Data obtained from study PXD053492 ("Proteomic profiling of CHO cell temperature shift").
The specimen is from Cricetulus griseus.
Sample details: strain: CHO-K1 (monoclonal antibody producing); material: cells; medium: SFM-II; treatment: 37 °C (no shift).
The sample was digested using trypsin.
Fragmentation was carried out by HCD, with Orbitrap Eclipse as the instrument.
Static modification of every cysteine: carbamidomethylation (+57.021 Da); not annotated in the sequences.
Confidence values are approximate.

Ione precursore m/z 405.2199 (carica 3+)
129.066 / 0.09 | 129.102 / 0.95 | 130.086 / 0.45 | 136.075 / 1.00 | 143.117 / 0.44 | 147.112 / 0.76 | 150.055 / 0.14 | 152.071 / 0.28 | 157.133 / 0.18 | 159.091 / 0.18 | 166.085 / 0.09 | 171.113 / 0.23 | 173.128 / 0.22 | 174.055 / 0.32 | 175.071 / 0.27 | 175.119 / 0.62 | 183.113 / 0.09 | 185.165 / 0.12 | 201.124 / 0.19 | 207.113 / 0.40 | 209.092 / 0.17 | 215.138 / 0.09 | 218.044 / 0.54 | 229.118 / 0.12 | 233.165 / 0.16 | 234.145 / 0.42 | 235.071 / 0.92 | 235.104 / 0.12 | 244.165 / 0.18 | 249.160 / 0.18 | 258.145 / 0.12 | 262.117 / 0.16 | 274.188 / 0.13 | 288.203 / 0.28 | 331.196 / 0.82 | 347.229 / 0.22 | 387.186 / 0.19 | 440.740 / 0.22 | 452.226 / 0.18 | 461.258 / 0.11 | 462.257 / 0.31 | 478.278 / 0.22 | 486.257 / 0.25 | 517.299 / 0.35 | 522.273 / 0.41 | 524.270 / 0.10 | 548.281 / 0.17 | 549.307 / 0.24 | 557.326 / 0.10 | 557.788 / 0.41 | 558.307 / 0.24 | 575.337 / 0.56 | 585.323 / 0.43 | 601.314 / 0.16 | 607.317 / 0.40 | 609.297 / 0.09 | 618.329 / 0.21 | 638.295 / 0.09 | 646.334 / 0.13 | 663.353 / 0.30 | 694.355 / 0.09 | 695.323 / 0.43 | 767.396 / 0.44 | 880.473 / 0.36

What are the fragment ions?
y1-18 = 129.102 | y1-17 = 130.086 | Imm-Y = 136.075 | a2 = 143.117 | y1 = 147.112 | b2 = 171.113 | y7^2 = 440.740 | internal LDKE = 486.257 | y8^2 = 522.273 | y4 = 524.270 | y9^2 = 557.788 | y6 = 767.396 | y7 = 880.473

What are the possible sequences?
VAYLDKEFTK
ID confidence: confident

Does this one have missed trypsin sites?
Missed cleavage count: 1; located after K6.

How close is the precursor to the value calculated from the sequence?
Theoretical m/z 405.2203; mass error -1.0 ppm.

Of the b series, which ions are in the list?
b2.